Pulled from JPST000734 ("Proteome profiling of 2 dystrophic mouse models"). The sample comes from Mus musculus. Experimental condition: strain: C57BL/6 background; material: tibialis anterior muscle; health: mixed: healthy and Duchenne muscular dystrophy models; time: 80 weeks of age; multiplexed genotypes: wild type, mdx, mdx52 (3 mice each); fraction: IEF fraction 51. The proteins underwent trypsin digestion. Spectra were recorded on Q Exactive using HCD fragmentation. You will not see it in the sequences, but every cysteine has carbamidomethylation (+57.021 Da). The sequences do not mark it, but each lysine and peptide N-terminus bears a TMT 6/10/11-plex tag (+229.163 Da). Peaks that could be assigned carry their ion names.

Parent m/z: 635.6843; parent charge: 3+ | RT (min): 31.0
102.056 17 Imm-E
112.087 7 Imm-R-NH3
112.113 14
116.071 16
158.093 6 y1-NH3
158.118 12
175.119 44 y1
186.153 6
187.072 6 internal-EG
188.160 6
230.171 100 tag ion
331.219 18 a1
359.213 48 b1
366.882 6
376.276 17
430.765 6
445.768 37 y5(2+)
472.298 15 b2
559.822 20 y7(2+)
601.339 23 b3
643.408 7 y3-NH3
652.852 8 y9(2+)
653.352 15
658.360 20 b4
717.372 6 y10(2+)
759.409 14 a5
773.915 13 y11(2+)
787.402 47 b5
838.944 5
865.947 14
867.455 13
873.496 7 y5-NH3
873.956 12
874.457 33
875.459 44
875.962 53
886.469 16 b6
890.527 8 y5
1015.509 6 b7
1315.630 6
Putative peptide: ELEGEVESE[Methyl]QKR (probable, 90%)
Calculated mass: 1904.0257 Da | Matched intensity: 64% | Backbone bonds with an ion: 8 of 11 | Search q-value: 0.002 | Measured neutral mass: 1904.031 Da | Residues the ladder does not order: S8-K11